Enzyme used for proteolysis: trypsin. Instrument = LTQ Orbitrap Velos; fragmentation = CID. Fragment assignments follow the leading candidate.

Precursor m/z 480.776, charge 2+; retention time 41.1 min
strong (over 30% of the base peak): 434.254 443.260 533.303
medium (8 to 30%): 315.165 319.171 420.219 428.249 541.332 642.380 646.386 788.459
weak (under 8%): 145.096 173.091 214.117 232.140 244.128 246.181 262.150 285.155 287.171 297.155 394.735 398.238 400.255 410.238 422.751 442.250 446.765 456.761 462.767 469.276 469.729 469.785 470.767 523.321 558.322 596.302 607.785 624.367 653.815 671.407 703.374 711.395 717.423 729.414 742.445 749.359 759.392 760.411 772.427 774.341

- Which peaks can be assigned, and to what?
  232.14 is y(2) +RG, 319.17 is y(3) +S, 420.22 is y(4) +T, 533.30 is y(5) +I, 646.39 is y(6) +I, 717.42 is y(7) +A, 788.46 is y(8) +A, 394.74 is y(8)²⁺, 173.09 is b(2) +TA, 244.13 is b(3) +A, 315.17 is b(4) +A, 428.25 is b(5) +I, 541.33 is b(6) +I, 642.38 is b(7) +T, 729.41 is b(8) +S, 443.26 is b(9)²⁺ +R, 297.16 is b(4)-H2O, 410.24 is b(5)-H2O, 523.32 is b(6)-H2O, 624.37 is b(7)-H2O, 711.40 is b(8)-H2O, 434.25 is b(9)-H2O²⁺, 145.10 is a(2), 287.17 is a(4), 400.26 is a(5), 214.12 is int(AAA)

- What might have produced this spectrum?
  TAAAIITSRG
ID confidence: 0.99

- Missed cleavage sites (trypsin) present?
  The chain stayed uncut after R9, which makes 1.

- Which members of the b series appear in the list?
  b2, b3, b4, b5, b6, b7, b8 and b9.